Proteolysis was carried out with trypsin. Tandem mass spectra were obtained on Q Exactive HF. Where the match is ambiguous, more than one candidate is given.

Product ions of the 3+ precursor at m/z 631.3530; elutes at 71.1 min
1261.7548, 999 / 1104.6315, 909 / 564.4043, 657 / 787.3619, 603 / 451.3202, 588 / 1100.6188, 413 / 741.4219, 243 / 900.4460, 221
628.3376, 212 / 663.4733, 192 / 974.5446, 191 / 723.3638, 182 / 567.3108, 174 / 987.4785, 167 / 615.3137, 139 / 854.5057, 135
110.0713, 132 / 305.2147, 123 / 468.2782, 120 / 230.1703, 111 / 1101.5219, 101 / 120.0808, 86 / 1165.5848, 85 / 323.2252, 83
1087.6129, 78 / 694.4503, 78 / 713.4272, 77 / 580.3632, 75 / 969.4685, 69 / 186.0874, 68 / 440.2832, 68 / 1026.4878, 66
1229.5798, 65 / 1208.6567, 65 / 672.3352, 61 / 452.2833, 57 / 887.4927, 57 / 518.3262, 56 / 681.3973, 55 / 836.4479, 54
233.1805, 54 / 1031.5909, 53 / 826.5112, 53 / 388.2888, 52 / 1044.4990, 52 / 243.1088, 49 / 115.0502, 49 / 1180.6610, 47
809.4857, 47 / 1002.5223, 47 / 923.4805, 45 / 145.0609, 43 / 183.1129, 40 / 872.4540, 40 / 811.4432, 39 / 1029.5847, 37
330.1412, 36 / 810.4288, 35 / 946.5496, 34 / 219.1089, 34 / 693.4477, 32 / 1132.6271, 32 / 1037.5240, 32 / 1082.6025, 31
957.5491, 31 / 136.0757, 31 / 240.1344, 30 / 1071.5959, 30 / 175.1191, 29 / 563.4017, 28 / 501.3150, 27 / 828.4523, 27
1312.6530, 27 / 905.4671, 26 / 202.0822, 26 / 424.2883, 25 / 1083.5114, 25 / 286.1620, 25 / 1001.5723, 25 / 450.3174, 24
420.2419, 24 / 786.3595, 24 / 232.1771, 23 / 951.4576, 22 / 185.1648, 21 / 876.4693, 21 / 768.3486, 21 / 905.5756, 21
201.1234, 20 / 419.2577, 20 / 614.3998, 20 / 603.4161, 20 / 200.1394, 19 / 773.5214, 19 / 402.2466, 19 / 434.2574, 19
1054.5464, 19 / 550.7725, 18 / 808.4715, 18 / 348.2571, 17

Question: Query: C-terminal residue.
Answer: Lysine (K).

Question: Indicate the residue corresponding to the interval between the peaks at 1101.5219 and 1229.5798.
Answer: The separation is 128.0579, consistent with glutamine (Q) at residue mass 128.0586.

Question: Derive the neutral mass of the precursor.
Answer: 1891.037 Da, calculated as (m/z − 1.00728) × 3.

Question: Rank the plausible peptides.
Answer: (tmtpro)-YM(ox)GDLSGGQVLK(tmtpro)
Assignment confidence: confident, 99%

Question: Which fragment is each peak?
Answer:
  451.3202 y1
  564.4043 y2
  663.4733 y3
  905.5756 y6
  468.2782 b1
  615.3137 b2
  672.3352 b3
  787.3619 b4
  900.4460 b5
  987.4785 b6
  1044.4990 b7
  1101.5219 b8
  1229.5798 b9
  773.5214 y4-H2O
  723.3638 b4-CH4SO
  836.4479 b5-CH4SO
  923.4805 b6-CH4SO
  969.4685 b6-H2O
  1026.4878 b7-H2O
  1037.5240 b8-CH4SO
  1083.5114 b8-H2O
  1165.5848 b9-CH4SO
  440.2832 a1
  872.4540 a5
  202.0822 int. SGG
  243.1088 int. GGQ
  330.1412 int. SGGQ
  136.0757 Imm-Y
  305.2147 tag ion

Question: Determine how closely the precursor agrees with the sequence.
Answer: Since the calculated m/z is 631.3530, the error works out to +0.1 ppm.